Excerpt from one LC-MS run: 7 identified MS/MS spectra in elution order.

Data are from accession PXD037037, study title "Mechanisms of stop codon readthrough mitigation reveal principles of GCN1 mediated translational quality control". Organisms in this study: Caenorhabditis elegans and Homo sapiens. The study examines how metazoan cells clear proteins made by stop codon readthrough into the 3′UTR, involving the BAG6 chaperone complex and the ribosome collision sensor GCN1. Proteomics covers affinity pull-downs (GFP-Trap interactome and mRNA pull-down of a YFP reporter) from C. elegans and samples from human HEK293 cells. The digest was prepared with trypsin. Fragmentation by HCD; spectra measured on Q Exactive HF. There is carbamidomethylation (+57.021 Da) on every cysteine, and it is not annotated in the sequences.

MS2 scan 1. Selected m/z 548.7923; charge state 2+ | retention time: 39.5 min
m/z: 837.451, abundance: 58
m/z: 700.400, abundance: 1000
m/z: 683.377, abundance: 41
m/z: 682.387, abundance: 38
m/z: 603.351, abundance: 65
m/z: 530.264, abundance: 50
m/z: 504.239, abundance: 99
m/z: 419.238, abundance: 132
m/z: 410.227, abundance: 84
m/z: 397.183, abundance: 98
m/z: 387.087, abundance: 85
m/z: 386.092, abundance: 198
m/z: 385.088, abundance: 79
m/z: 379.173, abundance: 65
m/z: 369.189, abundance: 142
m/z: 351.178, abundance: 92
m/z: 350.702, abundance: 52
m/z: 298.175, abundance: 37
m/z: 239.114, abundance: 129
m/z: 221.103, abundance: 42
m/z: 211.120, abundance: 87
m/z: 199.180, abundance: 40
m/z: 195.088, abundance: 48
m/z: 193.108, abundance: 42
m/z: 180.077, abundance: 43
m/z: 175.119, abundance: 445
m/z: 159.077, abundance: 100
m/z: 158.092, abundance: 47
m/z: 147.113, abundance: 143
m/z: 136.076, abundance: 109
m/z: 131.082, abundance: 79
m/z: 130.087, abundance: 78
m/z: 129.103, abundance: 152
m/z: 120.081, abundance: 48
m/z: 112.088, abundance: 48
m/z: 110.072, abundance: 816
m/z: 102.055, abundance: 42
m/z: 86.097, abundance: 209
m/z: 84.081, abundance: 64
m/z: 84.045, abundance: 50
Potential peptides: {"SATHPSLLDR": "confident"}
PTMs: none
Mass error: +2.5 ppm
Share of listed intensity explained: 72%
Source protein: Strictosidine synthase conserved region domain-containing protein (CELE_F57C2.5, O62265)
Identified fragments: 86.10 [imm L/I] | 110.07 [imm H] | 112.09 [imm R-NH3] | 131.08 [a2] | 158.09 [y1-NH3] | 159.08 [b2] | 175.12 [y1] | 211.12 [int(TH-CO)] | 221.10 [int(TH-H2O)] | 239.11 [int(TH)] | 298.18 [int(PSL)] | 350.70 [y6^2+] | 369.19 [a4] | 379.17 [b4-H2O] | 397.18 [b4] | 410.23 [y7-H2O^2+] | 419.24 [y7^2+] | 603.35 [y5] | 682.39 [y6-H2O] | 683.38 [y6-NH3] | 700.40 [y6] | 837.45 [y7]

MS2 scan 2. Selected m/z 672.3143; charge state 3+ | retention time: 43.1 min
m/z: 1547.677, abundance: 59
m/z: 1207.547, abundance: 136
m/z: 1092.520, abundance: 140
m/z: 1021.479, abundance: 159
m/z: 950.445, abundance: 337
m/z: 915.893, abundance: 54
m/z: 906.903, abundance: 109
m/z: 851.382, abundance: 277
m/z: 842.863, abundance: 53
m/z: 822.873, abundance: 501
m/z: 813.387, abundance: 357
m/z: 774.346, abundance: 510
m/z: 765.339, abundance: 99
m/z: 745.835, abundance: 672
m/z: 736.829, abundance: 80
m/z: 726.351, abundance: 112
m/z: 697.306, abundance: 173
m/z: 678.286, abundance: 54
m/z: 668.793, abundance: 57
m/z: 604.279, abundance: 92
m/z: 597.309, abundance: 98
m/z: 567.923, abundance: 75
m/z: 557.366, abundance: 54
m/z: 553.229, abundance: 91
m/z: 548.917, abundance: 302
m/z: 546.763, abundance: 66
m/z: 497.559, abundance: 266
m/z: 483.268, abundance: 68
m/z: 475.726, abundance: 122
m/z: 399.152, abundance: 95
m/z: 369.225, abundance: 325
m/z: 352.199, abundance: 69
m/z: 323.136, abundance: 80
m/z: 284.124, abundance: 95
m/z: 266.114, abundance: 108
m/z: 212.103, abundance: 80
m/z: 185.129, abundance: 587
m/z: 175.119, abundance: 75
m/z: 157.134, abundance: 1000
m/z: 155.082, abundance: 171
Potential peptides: {"ALEGPGPGEDAAHSENNPPR": "confident"}
PTMs: none
Mass error: +3.5 ppm
Share of listed intensity explained: 90%
Source protein: V-type proton ATPase subunit D (vha-14, P34462)
Identified fragments: 155.08 [int(GP)] | 157.13 [a2] | 175.12 [y1] | 185.13 [b2] | 212.10 [int(NP)] | 266.11 [int(EGP-H2O)] | 284.12 [int(EGP)] | 352.20 [y3-NH3] | 369.23 [y3] | 399.15 [int(PGED)] | 475.73 [y8^2+] | 483.27 [y4] | 546.76 [y10^2+] | 553.23 [int(PGPGED)] | 567.92 [y17^3+] | 597.31 [y5] | 604.28 [y11^2+] | 668.79 [y12^2+] | 697.31 [y13^2+] | 726.35 [y6] | 736.83 [y14-H2O^2+] | 745.84 [y14^2+] | 765.34 [y15-H2O^2+] | 774.35 [y15^2+] | 813.39 [y7] | 822.87 [y16^2+] | 842.86 [y17-NH3^2+] | 851.38 [y17^2+] | 906.90 [y18-H2O^2+] | 950.45 [y8] | 1021.48 [y9] | 1092.52 [y10] | 1207.55 [y11] | 1547.68 [y15]

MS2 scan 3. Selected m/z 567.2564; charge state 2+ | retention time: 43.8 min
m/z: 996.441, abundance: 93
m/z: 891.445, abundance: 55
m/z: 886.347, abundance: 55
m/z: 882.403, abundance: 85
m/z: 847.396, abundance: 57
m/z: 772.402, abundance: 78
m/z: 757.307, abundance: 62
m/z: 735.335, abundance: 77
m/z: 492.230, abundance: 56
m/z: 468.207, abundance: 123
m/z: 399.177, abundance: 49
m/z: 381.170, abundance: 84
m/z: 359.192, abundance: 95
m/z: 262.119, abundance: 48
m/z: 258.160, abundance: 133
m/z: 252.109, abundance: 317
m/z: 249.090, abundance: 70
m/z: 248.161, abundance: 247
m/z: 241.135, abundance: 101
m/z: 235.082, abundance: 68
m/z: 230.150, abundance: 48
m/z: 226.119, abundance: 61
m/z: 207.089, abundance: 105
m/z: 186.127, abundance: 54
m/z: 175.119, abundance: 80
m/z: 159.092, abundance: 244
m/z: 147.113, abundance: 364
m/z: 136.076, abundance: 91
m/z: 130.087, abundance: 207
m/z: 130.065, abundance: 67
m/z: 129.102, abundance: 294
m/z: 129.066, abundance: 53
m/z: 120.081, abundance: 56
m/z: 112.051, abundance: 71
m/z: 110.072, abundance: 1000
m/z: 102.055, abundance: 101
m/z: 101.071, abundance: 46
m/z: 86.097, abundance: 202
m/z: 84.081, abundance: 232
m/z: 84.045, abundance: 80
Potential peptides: {"HNFGWDETK": "confident"}
PTMs: none
Mass error: +3.9 ppm
Share of listed intensity explained: 73%
Source protein: ZP domain-containing protein (CELE_F54F7.2, Q20789)
Identified fragments: 84.05 [imm E-H2O] | 84.08 [imm K-NH3] | 102.06 [imm E] | 110.07 [imm H] | 120.08 [imm F] | 129.10 [y1-H2O] | 130.09 [y1-NH3] | 147.11 [y1] | 159.09 [imm W] | 230.15 [y2-H2O] | 235.08 [b2-NH3] | 248.16 [y2] | 252.11 [b2] | 262.12 [int(NF)] | 359.19 [y3-H2O] | 381.17 [b3-H2O] | 399.18 [b3] | 492.23 [y4] | 735.34 [y6] | 757.31 [b6] | 882.40 [y7] | 886.35 [b7] | 996.44 [y8]

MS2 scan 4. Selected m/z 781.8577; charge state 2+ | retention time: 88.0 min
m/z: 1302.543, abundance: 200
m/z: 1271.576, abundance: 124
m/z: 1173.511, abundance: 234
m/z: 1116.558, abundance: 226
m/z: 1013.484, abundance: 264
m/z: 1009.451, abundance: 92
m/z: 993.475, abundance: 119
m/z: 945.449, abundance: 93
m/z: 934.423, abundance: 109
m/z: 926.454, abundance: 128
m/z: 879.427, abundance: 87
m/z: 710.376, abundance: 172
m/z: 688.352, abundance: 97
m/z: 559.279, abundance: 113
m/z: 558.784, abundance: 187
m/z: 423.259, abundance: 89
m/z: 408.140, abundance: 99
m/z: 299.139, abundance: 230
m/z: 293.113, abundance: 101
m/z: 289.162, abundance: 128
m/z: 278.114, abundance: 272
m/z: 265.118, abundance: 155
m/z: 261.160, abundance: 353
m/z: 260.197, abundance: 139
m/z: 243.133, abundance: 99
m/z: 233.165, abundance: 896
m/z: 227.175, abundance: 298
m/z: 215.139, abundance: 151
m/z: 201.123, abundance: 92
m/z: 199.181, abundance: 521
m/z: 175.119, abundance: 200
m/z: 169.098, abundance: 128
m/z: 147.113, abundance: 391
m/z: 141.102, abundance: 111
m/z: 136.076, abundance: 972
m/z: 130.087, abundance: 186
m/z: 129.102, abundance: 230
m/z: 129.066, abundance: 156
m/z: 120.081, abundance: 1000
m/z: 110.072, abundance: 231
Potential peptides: {"FLECSTDGTEYIK": "confident"}
PTMs: only the fixed ones
Mass error: +2.4 ppm
Share of listed intensity explained: 58%
Source protein: Chitin-binding type-2 domain-containing protein (ule-1, O01780)
Identified fragments: 120.08 [imm F] | 129.10 [y1-H2O] | 130.09 [y1-NH3] | 136.08 [imm Y] | 147.11 [y1] | 215.14 [int(LE-CO)] | 233.17 [a2] | 243.13 [int(LE)] | 260.20 [y2] | 261.16 [b2] | 423.26 [y3] | 710.38 [y6] | 926.45 [y8] | 1013.48 [y9] | 1173.51 [y10] | 1302.54 [y11]
Probably co-isolated: YEDYNTFNIDGGR [z=2] - 175.12 [y1] | 289.16 [y3] | 293.11 [b2] | 408.14 [b3] | 879.43 [y8] | 993.48 [y9]

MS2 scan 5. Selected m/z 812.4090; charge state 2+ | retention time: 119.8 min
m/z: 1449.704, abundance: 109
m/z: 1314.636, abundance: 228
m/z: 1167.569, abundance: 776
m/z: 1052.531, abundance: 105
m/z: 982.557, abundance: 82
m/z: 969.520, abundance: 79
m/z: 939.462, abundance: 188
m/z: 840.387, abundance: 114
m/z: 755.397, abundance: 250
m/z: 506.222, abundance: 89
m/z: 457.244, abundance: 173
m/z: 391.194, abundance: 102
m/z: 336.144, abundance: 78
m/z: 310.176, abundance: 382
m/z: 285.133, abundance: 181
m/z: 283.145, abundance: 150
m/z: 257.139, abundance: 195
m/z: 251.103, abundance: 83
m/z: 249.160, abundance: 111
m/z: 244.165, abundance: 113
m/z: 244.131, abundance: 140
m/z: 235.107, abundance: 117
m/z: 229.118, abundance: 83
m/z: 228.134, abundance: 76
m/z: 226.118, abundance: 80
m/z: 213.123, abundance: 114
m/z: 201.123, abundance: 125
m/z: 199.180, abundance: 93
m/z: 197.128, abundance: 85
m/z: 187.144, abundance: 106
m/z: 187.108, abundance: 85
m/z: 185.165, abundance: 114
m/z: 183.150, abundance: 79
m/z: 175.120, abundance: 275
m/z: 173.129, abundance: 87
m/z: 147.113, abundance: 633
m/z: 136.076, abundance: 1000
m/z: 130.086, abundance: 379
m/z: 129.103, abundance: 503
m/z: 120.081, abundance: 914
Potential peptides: {"YLDREYVLDFYK": "confident"}
PTMs: none
Mass error: +3.3 ppm
Share of listed intensity explained: 65%
Source protein: Tyrosine--tRNA ligase (yars-1, G5ED95)
Identified fragments: 120.08 [imm F] | 129.10 [y1-H2O] | 130.09 [y1-NH3] | 136.08 [imm Y] | 147.11 [y1] | 201.12 [int(LD-CO)] | 229.12 [int(LD)] | 249.16 [a2] | 310.18 [y2] | 457.24 [y3] | 840.39 [b6] | 939.46 [b7] | 1167.57 [b9] | 1314.64 [b10]

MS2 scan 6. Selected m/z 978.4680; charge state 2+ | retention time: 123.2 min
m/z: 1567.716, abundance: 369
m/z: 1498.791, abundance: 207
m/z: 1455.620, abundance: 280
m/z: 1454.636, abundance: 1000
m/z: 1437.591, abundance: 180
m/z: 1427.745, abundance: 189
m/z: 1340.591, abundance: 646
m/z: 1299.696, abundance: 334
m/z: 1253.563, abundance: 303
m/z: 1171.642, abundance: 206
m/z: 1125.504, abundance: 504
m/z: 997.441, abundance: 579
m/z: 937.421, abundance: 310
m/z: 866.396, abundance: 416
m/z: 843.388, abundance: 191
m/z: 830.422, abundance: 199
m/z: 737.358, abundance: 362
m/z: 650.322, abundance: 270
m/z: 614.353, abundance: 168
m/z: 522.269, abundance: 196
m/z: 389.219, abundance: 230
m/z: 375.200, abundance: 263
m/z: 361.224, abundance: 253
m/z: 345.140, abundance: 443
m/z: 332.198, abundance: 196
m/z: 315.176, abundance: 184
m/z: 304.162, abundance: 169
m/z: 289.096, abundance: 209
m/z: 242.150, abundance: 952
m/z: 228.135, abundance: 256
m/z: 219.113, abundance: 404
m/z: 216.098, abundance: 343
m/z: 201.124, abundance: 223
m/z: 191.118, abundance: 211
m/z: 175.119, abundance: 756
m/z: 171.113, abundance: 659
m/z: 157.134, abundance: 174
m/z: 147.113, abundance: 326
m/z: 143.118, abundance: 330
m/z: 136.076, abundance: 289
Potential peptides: {"AVAFLNSQQMESGAFAER": "confident"}
PTMs: none
Mass error: +0.4 ppm
Share of listed intensity explained: 73%
Source protein: TEP1-F (tep-1, Q7YTU0)
Identified fragments: 143.12 [a2] | 171.11 [b2] | 175.12 [y1] | 191.12 [int(AF-CO)] | 216.10 [int(SQ)] | 219.11 [int(AF)] | 228.14 [int(LN)] | 242.15 [b3] | 304.16 [y2] | 332.20 [int(AFL)] | 345.14 [int(ESGA)] | 361.22 [a4] | 375.20 [y3] | 389.22 [b4] | 522.27 [y4] | 650.32 [y6] | 737.36 [y7] | 866.40 [y8] | 997.44 [y9] | 1125.50 [y10] | 1253.56 [y11] | 1340.59 [y12] | 1454.64 [y13] | 1567.72 [y14]

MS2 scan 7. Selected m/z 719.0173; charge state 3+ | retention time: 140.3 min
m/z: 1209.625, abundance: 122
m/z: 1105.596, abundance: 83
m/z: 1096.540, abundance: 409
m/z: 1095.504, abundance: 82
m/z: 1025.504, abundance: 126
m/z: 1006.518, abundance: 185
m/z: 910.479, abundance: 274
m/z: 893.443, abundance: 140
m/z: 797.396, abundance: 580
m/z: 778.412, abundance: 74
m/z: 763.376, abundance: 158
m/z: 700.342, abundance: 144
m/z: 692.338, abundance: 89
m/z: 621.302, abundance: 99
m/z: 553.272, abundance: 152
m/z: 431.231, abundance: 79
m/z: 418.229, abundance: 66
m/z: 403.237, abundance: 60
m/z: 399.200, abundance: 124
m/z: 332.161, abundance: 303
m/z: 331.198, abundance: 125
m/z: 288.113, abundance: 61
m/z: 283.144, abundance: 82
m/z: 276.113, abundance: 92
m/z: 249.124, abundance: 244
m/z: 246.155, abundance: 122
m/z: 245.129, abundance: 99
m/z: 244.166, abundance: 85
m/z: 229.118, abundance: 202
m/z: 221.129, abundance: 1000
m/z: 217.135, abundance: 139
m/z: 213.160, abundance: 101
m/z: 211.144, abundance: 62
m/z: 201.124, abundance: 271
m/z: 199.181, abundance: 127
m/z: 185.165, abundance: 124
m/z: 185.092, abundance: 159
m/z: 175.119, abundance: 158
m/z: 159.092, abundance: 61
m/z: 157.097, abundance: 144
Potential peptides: {"TFEM[Oxidation]GLNHIADLPFSQYR": "confident"}
PTMs: oxidation on M4
Mass error: +4.5 ppm
Share of listed intensity explained: 68%
Source protein: Cathepsin L-like (cpl-1, O45734)
Identified fragments: 175.12 [y1] | 201.12 [int(DL-CO)] | 211.14 [int(LP)] | 217.14 [int(PF-CO)] | 221.13 [a2] | 229.12 [int(DL)] | 245.13 [int(PF)] | 249.12 [b2] | 332.16 [int(PFS)] | 399.20 [y6^2+] | 553.27 [y4] | 700.34 [y5] | 778.41 [y13-H2O^2+] | 797.40 [y6] | 893.44 [y7-NH3] | 910.48 [y7] | 1025.50 [y8] | 1096.54 [y9] | 1209.63 [y10]